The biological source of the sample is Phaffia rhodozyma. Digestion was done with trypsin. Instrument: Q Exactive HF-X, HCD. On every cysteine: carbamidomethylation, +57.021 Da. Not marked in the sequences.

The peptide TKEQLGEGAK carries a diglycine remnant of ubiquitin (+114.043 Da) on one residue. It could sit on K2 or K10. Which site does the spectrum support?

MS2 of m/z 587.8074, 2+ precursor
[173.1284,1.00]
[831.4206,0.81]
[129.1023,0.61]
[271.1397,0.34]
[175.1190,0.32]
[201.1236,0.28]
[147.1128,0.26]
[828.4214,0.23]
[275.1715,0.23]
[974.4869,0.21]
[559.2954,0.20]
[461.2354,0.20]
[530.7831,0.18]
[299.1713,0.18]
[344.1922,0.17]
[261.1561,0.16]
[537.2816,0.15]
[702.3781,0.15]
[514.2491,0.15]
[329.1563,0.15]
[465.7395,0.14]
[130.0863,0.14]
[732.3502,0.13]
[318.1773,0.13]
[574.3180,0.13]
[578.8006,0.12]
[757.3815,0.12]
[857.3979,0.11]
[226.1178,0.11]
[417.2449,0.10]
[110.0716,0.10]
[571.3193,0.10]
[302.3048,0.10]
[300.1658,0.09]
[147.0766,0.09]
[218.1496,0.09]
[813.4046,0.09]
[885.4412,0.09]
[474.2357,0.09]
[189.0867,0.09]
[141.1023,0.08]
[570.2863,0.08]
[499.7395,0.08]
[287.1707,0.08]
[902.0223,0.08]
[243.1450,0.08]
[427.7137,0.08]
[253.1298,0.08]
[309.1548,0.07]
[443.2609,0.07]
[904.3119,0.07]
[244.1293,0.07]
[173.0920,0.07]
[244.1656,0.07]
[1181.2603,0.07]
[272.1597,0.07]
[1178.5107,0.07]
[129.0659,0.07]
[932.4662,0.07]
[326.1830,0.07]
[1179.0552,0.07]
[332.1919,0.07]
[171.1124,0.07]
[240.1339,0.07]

Evidence: y_1+ at 147.1128, y_3+ at 275.1715 and y_8+ at 831.4206. Fits K2. Does not fit K10. K2 bears the modification, and the peptide is TK[GG]EQLGEGAK.

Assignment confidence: confident, 99%
Fragment ions: y_1+ +K = 147.1128; y_2+ +A = 218.1496; y_3+ +G = 275.1715; y_5+ +GE = 461.2354; y_6+ +L = 574.3180; y_7+ +Q = 702.3781; y_8+ +E = 831.4206; y_9++ +K[GG] = 537.2816; b_2+ +TK[GG] = 344.1922; y_1-H2O+ = 129.1023; y_1-NH3+ = 130.0863; y_2-NH3+ = 201.1236; y_8-H2O+ = 813.4046; b_2-H2O+ = 326.1830; precursor-H2O++ = 578.8006; internal-QLG = 299.1713